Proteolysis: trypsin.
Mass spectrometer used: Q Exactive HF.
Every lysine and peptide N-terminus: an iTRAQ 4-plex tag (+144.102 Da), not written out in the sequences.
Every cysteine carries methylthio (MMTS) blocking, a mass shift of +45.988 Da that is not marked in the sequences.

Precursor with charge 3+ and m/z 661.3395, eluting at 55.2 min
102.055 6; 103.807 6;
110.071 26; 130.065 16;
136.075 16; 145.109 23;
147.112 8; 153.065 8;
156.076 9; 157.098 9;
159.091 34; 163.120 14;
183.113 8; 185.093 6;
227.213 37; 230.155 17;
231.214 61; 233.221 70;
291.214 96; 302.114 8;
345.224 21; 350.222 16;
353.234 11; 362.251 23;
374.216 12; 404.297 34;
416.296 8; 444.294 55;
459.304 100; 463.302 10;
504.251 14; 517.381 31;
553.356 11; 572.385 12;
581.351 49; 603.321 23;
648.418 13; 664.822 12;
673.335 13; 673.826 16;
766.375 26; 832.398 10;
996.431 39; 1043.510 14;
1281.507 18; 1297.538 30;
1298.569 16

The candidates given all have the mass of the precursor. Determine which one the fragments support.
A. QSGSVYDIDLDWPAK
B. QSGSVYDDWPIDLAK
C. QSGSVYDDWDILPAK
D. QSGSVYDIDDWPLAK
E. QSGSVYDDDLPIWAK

C fits best.

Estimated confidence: 99%
Assignments: 459.304: y3; 291.214: y1; 996.431: b8; 159.091: immonium W; 1297.538: b10; 766.375: b6; 603.321: b5; 145.109: whole tag; 362.251: y2; 345.224: y2-NH3; 230.155: y3++; 136.075: immonium Y; 504.251: b4; 572.385: y4; 302.114: DW internal